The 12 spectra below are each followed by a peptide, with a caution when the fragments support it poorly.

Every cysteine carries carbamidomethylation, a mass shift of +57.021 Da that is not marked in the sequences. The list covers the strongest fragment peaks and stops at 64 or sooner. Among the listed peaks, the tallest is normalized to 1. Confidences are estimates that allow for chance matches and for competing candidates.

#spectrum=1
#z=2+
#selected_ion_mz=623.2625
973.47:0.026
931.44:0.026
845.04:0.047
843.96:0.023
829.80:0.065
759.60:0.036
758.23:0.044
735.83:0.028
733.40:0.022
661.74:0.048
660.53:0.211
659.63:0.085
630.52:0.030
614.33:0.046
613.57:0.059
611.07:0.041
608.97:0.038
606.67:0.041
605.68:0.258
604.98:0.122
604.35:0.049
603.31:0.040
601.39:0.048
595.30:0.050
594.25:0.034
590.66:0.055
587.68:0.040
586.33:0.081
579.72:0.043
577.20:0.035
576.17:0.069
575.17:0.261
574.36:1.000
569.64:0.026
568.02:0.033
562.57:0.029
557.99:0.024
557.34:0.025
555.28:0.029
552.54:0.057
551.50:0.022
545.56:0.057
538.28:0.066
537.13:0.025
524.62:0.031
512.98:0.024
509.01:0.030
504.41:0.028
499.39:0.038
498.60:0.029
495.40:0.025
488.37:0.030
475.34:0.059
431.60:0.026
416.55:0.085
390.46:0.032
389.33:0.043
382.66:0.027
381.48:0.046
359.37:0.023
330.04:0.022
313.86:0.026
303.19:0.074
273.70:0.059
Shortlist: {"S(ph)FGDVN(deam)EIGAR": 0.99}
Elemental formula: C49H77N14O22P | Residues whose order the peaks leave open: S1-D4, G9-R11
Peak labels:
m/z 303.19: y3
m/z 416.55: y4
m/z 545.56: y5
m/z 660.53: y6
m/z 759.60: y7
m/z 586.33: b5
m/z 389.33: b4-H3PO4
m/z 488.37: b5-H3PO4
m/z 603.31: b6-H3PO4
m/z 973.47: b10-H3PO4
m/z 574.36: precursor-H3PO4++

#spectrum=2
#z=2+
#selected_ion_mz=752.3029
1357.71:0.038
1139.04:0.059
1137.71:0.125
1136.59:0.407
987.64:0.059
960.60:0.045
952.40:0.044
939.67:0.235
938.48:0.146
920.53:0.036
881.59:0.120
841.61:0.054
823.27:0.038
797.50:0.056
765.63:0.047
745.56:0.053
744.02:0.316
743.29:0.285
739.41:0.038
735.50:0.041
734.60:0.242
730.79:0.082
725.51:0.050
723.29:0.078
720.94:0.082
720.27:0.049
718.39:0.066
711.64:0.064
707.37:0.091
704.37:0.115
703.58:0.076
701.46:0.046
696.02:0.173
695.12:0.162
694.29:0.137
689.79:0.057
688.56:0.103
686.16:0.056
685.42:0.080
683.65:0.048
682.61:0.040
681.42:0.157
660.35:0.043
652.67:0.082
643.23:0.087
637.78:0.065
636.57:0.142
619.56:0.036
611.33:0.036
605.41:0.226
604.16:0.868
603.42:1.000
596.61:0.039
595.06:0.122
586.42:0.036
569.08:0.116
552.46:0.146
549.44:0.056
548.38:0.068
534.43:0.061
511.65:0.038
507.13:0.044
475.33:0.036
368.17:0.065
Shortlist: {"LSS(ph)PTGEAEEM(ox)EK": 0.95}
Elemental formula: C57H95N14O29PS | Residues whose order the peaks leave open: P4-T5, E7-A8, E10-E12
Peak labels:
m/z 552.46: y4
m/z 681.42: y5
m/z 881.59: y7
m/z 938.48: y8
m/z 1136.59: y10
m/z 569.08: y10++
m/z 652.67: y11++
m/z 696.02: y12++
m/z 368.17: b3
m/z 952.40: b9
m/z 1357.71: b12
m/z 534.43: y4-H2O
m/z 920.53: y8-H2O
m/z 603.42: y11-H3PO4++
m/z 548.38: b5-H2O
m/z 605.41: b6-H2O
m/z 725.51: b8-H3PO4
m/z 743.29: precursor-H2O++
m/z 682.61: y5 13C
m/z 1137.71: y10 13C

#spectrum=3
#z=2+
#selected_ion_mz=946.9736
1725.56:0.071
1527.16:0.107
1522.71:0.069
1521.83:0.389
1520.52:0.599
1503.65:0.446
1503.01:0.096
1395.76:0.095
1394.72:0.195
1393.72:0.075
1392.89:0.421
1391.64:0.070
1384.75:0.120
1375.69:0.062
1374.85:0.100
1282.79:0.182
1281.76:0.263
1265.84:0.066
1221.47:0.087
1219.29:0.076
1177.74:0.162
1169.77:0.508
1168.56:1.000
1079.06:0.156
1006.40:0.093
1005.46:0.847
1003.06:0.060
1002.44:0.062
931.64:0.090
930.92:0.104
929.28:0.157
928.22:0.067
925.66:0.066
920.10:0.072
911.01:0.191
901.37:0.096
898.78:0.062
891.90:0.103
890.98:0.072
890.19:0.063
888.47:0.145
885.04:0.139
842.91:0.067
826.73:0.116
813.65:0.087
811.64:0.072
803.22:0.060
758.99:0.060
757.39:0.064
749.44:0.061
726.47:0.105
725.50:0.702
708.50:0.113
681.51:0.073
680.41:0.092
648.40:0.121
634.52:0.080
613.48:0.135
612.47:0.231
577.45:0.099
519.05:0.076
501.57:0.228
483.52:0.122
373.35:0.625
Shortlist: {"N(deam)GVVQLIYNN(deam)QFQPEK": 0.50, "N(deam)GVVQLIYN(deam)NQFQPEK": 0.30, "N(deam)GVVQLIYNNQ(deam)FQPEK": 0.15}
Peak labels (top candidate):
m/z 373.35: y3
m/z 501.57: y4
m/z 648.40: y5
m/z 1005.46: y8
m/z 1168.56: y9
m/z 1281.76: y10
m/z 1394.72: y11
m/z 811.64: y13++
m/z 612.47: b6
m/z 725.50: b7
m/z 888.47: b8
m/z 1002.44: b9
m/z 1392.89: b12
m/z 1520.52: b13
m/z 708.50: b7-NH3
m/z 1374.85: b12-H2O
m/z 726.47: b7 13C
m/z 1006.40: y8 13C
m/z 1282.79: y10 13C
m/z 1393.72: b12 13C
m/z 1395.76: y11 13C

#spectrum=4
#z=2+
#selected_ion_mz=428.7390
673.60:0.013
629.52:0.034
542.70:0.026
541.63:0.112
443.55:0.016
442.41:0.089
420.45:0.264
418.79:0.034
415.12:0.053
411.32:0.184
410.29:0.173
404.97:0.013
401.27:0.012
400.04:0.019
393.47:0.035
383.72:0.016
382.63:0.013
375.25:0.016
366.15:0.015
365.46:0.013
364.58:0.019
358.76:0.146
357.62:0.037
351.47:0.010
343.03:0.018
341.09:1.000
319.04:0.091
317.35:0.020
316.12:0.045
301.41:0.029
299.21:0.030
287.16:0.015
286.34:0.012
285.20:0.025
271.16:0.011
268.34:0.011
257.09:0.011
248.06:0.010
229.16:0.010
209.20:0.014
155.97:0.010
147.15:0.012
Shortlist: unknown

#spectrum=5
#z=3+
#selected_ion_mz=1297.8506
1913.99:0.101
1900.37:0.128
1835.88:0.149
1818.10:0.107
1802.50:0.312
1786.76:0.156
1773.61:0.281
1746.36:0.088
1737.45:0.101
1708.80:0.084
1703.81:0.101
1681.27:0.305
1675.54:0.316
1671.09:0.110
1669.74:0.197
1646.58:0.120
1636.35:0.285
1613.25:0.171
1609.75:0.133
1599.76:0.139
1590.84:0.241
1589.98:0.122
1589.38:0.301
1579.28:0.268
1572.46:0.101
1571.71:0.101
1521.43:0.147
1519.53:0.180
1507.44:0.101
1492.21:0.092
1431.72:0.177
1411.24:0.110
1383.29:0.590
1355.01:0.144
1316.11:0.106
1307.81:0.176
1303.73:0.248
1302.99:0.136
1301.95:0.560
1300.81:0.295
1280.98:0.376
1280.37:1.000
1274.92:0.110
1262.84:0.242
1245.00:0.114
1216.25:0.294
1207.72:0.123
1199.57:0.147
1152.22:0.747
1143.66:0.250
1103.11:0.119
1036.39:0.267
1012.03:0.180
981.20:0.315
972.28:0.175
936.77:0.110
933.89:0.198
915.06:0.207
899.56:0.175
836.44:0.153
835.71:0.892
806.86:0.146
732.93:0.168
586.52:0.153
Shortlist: no reliable match

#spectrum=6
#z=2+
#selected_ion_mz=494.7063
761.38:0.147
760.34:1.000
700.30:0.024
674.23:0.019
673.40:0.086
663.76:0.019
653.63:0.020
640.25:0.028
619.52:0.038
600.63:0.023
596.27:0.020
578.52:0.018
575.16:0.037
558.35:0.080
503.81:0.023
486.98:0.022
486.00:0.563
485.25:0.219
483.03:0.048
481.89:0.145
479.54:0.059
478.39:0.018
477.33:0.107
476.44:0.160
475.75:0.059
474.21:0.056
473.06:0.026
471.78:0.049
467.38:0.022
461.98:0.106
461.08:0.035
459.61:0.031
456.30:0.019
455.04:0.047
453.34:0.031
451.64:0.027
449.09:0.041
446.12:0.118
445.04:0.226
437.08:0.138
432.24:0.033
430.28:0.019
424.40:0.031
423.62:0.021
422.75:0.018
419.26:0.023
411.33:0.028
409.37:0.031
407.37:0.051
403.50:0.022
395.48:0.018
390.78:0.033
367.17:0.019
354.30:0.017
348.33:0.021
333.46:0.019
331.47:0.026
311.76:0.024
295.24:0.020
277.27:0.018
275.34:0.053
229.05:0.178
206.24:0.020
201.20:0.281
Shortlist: {"DLSDFS(ph)PK": 0.40, "Q(deam)VSDLMS(ph)K": 0.20}
Peak labels (top candidate):
m/z 411.33: y3
m/z 558.35: y4
m/z 673.40: y5
m/z 760.34: y6
m/z 229.05: b2
m/z 201.20: a2
m/z 486.00: precursor-H2O++
m/z 674.23: y5 13C
m/z 761.38: y6 13C

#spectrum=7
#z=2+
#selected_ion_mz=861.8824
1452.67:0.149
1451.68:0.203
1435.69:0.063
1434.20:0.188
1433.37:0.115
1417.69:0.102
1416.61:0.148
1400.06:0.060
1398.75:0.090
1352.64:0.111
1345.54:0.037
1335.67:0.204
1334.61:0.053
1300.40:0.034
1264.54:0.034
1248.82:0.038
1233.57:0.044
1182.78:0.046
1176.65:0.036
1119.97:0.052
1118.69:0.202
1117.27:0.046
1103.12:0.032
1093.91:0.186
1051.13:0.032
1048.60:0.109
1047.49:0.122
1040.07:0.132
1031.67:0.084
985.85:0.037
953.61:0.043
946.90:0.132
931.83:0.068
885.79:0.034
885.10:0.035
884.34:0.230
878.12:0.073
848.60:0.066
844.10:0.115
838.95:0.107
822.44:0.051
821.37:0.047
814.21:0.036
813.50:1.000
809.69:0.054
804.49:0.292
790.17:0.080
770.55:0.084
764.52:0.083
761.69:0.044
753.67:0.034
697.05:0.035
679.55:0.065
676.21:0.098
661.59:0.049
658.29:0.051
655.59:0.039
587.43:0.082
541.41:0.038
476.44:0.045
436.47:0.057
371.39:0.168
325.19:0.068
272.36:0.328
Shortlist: {"N(deam)STGDEAYNDNGLVPR": 0.99}
Elemental formula: C70H107N21O30 | Residues whose order the peaks leave open: S2-D5, G12-L13, P15-R16
Peak labels:
m/z 272.36: y2
m/z 371.39: y3
m/z 541.41: y5
m/z 655.59: y6
m/z 770.55: y7
m/z 884.34: y8
m/z 1047.49: y9
m/z 1118.69: y10
m/z 804.49: y15++
m/z 476.44: b5
m/z 676.21: b7
m/z 953.61: b9
m/z 1352.64: b13
m/z 1451.68: b14
m/z 587.43: b6-H2O
m/z 658.29: b7-H2O
m/z 821.37: b8-H2O
m/z 822.44: b8-NH3
m/z 1334.61: b13-H2O
m/z 1335.67: b13-NH3
m/z 1452.67: b14 13C

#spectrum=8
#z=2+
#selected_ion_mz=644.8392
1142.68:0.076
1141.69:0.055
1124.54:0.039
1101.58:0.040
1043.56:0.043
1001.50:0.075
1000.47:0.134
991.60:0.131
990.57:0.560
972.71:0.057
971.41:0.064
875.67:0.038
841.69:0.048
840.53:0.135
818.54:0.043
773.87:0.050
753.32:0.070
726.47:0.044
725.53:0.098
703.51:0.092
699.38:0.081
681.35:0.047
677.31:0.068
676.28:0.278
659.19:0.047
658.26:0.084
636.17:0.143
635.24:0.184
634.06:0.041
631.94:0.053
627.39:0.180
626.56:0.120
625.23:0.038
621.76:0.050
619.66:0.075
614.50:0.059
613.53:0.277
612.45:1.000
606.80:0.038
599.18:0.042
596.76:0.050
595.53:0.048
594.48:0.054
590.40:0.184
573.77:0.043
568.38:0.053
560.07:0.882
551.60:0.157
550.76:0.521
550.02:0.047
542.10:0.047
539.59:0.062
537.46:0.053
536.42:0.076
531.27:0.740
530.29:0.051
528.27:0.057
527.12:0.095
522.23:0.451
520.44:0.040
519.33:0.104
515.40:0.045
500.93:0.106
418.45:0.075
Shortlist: {"GLQN(deam)GDIATSAIK": 0.99}
Elemental formula: C54H93N15O21 | Residues whose order the peaks leave open: G1-L2, S10-I12
Peak labels:
m/z 418.45: y4
m/z 519.33: y5
m/z 590.40: y6
m/z 703.51: y7
m/z 818.54: y8
m/z 875.67: y9
m/z 990.57: y10
m/z 560.07: y11++
m/z 699.38: b7
m/z 1142.68: b12
m/z 1101.58: y11-NH3
m/z 568.38: b6-H2O
m/z 681.35: b7-H2O
m/z 753.32: b8-NH3
m/z 1124.54: b12-H2O
m/z 520.44: y5 13C
m/z 991.60: y10 13C

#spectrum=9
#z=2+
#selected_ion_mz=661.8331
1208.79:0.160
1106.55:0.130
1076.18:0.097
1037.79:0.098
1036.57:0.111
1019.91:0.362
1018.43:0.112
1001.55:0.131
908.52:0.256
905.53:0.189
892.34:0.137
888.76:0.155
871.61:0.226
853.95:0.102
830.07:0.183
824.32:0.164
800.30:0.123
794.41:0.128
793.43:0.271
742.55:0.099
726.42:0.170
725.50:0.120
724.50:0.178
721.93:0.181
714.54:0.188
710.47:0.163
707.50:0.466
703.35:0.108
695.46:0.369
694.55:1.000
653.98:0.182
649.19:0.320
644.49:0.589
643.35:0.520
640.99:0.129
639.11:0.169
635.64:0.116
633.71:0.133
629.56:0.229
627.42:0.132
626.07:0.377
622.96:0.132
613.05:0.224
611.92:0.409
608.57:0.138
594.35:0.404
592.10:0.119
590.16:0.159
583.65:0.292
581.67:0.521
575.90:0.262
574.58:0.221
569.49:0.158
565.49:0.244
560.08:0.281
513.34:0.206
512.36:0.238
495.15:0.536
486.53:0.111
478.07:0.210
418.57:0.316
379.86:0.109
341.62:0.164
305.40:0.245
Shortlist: {"N(deam)GNQDVLYLSAK": 0.75, "NGN(deam)QDVLYLSAK": 0.20}
Peak labels (top candidate):
m/z 305.40: y3
m/z 418.57: y4
m/z 581.67: y5
m/z 694.55: y6
m/z 908.52: y8
m/z 1036.57: y9
m/z 629.56: b6
m/z 742.55: b7
m/z 905.53: b8
m/z 512.36: b5-H2O
m/z 724.50: b7-H2O
m/z 1001.55: b9-NH3
m/z 695.46: y6 13C

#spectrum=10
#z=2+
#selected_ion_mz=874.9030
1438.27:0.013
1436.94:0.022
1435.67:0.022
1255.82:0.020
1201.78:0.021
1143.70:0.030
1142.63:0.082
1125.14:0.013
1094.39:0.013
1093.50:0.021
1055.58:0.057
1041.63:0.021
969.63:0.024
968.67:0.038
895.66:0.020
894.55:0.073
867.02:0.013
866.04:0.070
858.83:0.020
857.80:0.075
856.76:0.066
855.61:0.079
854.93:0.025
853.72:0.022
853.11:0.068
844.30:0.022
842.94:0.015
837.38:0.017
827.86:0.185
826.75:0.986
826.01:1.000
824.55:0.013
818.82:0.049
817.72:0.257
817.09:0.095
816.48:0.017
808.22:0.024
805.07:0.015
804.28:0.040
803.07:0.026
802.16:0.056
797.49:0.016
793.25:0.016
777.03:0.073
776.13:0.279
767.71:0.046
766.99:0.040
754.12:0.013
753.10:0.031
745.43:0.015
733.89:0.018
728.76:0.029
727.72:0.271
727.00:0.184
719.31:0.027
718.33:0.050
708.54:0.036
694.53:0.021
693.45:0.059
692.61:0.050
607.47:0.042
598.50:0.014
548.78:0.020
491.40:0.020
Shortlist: {"TPS(ph)KISSIFCGTQDK": 0.90, "T(ph)PSKISSIFCGTQDK": 0.05}
Elemental formula: C71H118N19O28PS | Residues whose order the peaks leave open: T1-P2, K4-I5, T12-K15
Peak labels (top candidate):
m/z 491.40: y4
m/z 708.54: y6
m/z 855.61: y7
m/z 968.67: y8
m/z 1055.58: y9
m/z 1142.63: y10
m/z 692.61: y12++
m/z 776.13: y13++
m/z 607.47: b5
m/z 894.55: b8
m/z 1041.63: b9
m/z 1201.78: b10
m/z 727.00: y13-H3PO4++
m/z 753.10: b14-H3PO4++
m/z 826.01: precursor-H3PO4++
m/z 866.04: precursor-H2O++
m/z 895.66: b8 13C
m/z 969.63: y8 13C
m/z 1143.70: y10 13C

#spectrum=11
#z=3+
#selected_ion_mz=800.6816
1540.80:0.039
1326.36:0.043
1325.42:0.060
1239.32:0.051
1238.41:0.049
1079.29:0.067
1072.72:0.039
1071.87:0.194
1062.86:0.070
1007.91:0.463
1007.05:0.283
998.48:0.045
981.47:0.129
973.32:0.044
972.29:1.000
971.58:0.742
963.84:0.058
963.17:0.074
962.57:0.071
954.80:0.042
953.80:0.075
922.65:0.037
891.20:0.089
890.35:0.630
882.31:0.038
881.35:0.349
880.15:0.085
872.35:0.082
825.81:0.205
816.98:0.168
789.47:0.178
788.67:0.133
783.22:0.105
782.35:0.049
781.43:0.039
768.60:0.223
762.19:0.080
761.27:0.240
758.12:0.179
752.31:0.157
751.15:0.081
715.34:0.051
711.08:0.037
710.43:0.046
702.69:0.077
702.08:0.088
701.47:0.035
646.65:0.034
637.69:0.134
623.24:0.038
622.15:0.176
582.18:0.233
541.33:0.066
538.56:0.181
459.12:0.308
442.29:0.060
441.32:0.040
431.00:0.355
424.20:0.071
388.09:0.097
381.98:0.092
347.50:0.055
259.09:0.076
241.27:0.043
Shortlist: {"(ac)-SEEAYEETQESSQS(ph)PRPVPK": 0.90, "(ac)-SEEAYEETQESS(ph)QSPRPVPK": 0.05}
Elemental formula: C97H151N26O43P | Residues whose order the peaks leave open: S1-E2, Q9-E10, S12-K20
Peak labels (top candidate):
m/z 538.56: y9++
m/z 582.18: y10++
m/z 710.43: y12++
m/z 761.27: y13++
m/z 825.81: y14++
m/z 971.58: y16++
m/z 1007.05: y17++
m/z 1071.87: y18++
m/z 259.09: b2
m/z 388.09: b3
m/z 459.12: b4
m/z 622.15: b5
m/z 751.15: b6
m/z 880.15: b7
m/z 1238.41: b10
m/z 1325.42: b11
m/z 381.98: y7-H3PO4++
m/z 701.47: y12-H2O++
m/z 922.65: y16-H3PO4++
m/z 962.57: y16-H2O++
m/z 637.69: y11-H2O++ or y11-NH3++
m/z 881.35: y15-NH3++ or y15-H2O++
m/z 890.35: y15++ or y8-H3PO4
m/z 972.29: b16-H2O++ or b16-NH3++
m/z 623.24: b5 13C
m/z 1326.36: b11 13C

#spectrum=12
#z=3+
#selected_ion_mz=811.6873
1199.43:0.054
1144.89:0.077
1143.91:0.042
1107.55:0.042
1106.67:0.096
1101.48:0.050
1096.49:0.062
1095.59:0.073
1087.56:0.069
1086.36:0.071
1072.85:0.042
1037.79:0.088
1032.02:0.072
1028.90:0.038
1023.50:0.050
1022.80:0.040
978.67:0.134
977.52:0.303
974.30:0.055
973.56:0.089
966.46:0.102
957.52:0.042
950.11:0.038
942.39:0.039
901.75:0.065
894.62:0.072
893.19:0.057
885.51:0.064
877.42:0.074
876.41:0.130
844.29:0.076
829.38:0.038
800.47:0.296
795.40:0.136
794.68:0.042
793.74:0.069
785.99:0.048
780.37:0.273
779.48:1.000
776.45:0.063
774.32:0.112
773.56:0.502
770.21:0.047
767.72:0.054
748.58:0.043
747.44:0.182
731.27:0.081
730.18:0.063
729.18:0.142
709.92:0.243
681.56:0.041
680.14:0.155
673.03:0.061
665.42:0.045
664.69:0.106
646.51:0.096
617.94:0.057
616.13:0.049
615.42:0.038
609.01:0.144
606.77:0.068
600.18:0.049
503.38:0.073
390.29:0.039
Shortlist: {"IEKFQS(ph)EEQQQ(deam)TEDELQDK": 0.50, "IEKFQS(ph)EEQQ(deam)QTEDELQDK": 0.45}
Peak labels (top candidate):
m/z 390.29: y3
m/z 503.38: y4
m/z 747.44: y6
m/z 876.41: y7
m/z 977.52: y8
m/z 1106.67: y9
m/z 617.94: y10++
m/z 894.62: y14++
m/z 1032.02: y16++
m/z 731.27: y17+++
m/z 646.51: b5
m/z 942.39: b7
m/z 1199.43: b9
m/z 664.69: b10++
m/z 729.18: b11++
m/z 609.01: y10-H2O++
m/z 680.14: b11-H3PO4++
m/z 1037.79: b17-H3PO4++
m/z 973.56: b8-H3PO4 or b16-H3PO4++
m/z 748.58: y6 13C
m/z 877.42: y7 13C
m/z 978.67: y8 13C
m/z 1107.55: y9 13C

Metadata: organism=Arabidopsis thaliana. The spectra were recorded on LTQ Orbitrap. Expect fragment mass errors of up to 0.5 m/z.